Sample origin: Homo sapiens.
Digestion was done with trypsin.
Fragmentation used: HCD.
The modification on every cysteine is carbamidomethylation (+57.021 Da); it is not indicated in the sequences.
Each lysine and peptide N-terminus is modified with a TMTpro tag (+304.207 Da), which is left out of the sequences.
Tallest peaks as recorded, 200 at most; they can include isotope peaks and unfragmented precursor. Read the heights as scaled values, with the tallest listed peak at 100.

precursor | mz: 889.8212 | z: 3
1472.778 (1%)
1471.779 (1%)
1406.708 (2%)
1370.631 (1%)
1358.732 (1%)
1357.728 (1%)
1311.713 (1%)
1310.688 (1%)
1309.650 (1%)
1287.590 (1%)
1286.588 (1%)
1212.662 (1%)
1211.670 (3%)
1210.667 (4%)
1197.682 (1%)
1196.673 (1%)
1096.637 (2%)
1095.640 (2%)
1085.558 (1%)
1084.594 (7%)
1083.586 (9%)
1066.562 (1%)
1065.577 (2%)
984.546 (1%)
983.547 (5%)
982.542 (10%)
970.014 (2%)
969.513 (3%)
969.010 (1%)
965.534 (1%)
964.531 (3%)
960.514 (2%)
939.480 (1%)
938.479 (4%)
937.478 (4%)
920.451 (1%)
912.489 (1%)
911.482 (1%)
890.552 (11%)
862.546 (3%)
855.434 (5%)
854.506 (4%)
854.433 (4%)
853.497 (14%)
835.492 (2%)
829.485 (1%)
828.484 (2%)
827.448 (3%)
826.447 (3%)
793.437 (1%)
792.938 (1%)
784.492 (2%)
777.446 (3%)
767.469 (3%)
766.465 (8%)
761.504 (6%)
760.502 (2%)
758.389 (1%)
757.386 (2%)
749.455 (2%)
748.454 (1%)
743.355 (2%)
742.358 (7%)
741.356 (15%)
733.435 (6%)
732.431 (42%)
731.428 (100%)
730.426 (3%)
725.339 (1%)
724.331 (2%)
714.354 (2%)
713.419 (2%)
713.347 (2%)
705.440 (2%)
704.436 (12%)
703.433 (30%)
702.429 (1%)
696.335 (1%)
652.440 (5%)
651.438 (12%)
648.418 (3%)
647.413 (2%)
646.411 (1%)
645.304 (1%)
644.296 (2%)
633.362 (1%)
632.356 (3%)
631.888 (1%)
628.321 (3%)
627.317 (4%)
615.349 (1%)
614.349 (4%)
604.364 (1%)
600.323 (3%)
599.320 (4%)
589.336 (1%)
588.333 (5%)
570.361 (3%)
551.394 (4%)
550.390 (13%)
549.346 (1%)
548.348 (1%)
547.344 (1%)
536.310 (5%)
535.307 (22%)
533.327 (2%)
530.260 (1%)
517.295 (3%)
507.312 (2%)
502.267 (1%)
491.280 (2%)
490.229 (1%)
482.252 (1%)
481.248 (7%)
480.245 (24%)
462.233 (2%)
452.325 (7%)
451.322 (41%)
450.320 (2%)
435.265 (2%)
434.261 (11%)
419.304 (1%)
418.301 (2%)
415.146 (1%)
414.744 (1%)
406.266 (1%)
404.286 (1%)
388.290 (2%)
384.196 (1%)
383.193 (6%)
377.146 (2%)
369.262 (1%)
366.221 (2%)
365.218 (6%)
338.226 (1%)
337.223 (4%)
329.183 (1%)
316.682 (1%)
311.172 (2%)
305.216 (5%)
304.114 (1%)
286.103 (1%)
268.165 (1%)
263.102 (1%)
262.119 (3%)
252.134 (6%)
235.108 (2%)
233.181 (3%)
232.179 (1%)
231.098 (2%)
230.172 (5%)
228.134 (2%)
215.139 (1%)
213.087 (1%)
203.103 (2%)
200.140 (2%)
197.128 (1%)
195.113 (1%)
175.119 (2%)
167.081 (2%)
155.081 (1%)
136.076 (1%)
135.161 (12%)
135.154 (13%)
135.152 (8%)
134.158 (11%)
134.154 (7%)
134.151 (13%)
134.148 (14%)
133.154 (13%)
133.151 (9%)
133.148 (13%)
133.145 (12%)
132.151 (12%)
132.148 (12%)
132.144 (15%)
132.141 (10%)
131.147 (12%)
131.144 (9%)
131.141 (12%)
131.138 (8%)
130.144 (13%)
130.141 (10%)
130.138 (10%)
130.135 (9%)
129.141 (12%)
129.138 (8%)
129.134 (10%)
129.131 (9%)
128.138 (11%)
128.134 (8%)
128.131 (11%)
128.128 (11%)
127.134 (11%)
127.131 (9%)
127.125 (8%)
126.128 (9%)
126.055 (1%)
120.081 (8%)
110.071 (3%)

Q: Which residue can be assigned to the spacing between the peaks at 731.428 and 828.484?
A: The two peaks differ by 97.056; this matches proline (P), residue mass 97.053.

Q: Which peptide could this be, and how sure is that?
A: {"ETPVPPGLDFNLTESDTVK": "99%"}

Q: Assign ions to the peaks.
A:
- immonium F, 120.08
- tag reporter, 126.13
- tag reporter, 127.13
- tag reporter, 127.13
- tag reporter, 127.13
- tag reporter, 128.13
- tag reporter, 128.13
- tag reporter, 128.13
- tag reporter, 128.14
- tag reporter, 129.13
- tag reporter, 129.13
- tag reporter, 129.14
- tag reporter, 129.14
- tag reporter, 130.14
- tag reporter, 130.14
- tag reporter, 130.14
- tag reporter, 130.14
- tag reporter, 131.14
- tag reporter, 131.14
- tag reporter, 131.14
- tag reporter, 131.15
- tag reporter, 132.14
- tag reporter, 132.14
- tag reporter, 132.15
- tag reporter, 132.15
- tag reporter, 133.15
- tag reporter, 133.15
- tag reporter, 133.15
- tag reporter, 133.15
- tag reporter, 134.15
- tag reporter, 134.15
- tag reporter, 134.15
- tag reporter, 134.16
- tag reporter, 135.15
- tag reporter, 135.15
- tag reporter, 135.16
- internal PG, 155.08
- internal PP, 195.11
- internal PV, 197.13
- internal NL-CO, 200.14
- internal TE-CO, 203.10
- internal TE-H2O, 213.09
- internal LT, 215.14
- internal NL, 228.13
- internal TE, 231.10
- internal DF-CO, 235.11
- internal PPG, 252.13
- internal FN, 262.12
- internal DF, 263.10
- internal PGL, 268.17
- internal SDT-H2O, 286.10
- internal SDT, 304.11
- whole tag, 305.22
- internal NLT-H2O, 311.17
- internal NLT, 329.18
- internal PPGL, 365.22
- internal PPGL 13C, 366.22
- internal DFN, 377.15
- internal PGLD, 383.19
- internal PGLD 13C, 384.20
- a1, 406.27
- b1, 434.26
- b1 13C, 435.27
- y1, 451.32
- y1 13C, 452.33
- internal PPGLD, 480.25
- internal PPGLD 13C, 481.25
- internal PPGLD 13C2, 482.25
- internal LDFN, 490.23
- a2, 507.31
- b2-H2O, 517.30
- internal PGLDF, 530.26
- b2, 535.31
- b2 13C, 536.31
- y2, 550.39
- y2 13C, 551.39
- a3, 604.36
- b3-H2O, 614.35
- b3-H2O 13C, 615.35
- internal PPGLDF, 627.32
- internal PPGLDF 13C, 628.32
- b3, 632.36
- b3 13C, 633.36
- y3, 651.44
- y3 13C, 652.44
- a4, 703.43
- a4 13C, 704.44
- a4 13C2, 705.44
- b4-H2O, 713.42
- b4, 731.43
- b4 13C, 732.43
- b4 13C2, 733.44
- y4-H2O, 748.45
- y4, 766.47
- y4 13C, 767.47
- b5, 828.48
- b5 13C, 829.49
- y5-H2O, 835.49
- y5, 853.50
- y5 13C, 854.51
- y14-H2O++, 911.48
- y15++, 969.01
- y7-H2O, 1065.58
- y7-NH3, 1066.56
- y7, 1083.59
- y7 13C, 1084.59
- b8, 1095.64
- b8 13C, 1096.64
- y8, 1196.67
- y8 13C, 1197.68
- b9, 1210.67
- b9 13C, 1211.67
- b10, 1357.73
- b10 13C, 1358.73
- b11, 1471.78
- b11 13C, 1472.78

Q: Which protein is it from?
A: Caskin-2 (CASKIN2, Q8WXE0), residues 973 to 991.